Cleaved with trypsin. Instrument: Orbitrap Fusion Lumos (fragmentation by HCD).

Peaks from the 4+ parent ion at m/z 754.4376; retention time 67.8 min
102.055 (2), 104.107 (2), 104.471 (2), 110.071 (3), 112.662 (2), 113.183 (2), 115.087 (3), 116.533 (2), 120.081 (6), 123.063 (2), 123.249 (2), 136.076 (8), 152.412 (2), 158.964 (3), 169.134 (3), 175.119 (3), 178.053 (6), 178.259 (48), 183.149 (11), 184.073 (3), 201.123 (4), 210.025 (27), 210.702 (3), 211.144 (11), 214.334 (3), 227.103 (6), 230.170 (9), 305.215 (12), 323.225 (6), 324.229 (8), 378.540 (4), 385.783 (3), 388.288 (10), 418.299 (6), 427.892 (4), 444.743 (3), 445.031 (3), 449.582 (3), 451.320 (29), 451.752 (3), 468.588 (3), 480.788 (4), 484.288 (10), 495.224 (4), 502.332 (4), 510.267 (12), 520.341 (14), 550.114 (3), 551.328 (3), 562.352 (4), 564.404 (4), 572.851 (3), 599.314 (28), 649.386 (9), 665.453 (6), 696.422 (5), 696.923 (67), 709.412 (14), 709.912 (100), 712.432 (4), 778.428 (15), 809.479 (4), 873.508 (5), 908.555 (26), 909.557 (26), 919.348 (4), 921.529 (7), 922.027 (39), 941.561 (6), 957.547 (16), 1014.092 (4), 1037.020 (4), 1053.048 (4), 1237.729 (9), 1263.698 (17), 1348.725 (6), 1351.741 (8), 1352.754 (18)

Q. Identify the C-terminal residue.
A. Residue: lysine (K).

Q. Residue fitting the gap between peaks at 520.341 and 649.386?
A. The residue matching the gap of 129.045 is glutamate (E), residue mass 129.043.

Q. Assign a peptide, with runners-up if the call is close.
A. SK[TMTpro]EEPLLAPEENK[TMTpro]FETLK[TMTpro] (0.99)

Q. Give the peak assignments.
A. y10++ = 922.027; y1 = 451.320; y11++ = 957.547; b4 = 778.428; b2 = 520.341; cleaved tag = 305.215; b3 = 649.386; internal-PLL = 324.229; y3 = 665.453; immonium F = 120.081; y5 = 941.561; y9++ = 873.508; y2 = 564.404; y12++ = 1014.092; b2-H2O = 502.332; b7++ = 551.328; immonium E = 102.055

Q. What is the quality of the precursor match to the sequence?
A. We calculate m/z 754.4362, so the error is +1.8 ppm.

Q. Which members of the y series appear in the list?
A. y1, y2, y3, y5, y9, y10, y11 and y12.

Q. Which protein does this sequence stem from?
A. Protein phosphatase 1 regulatory subunit 3A (Ppp1r3a, Q99MR9), residues 263 to 280.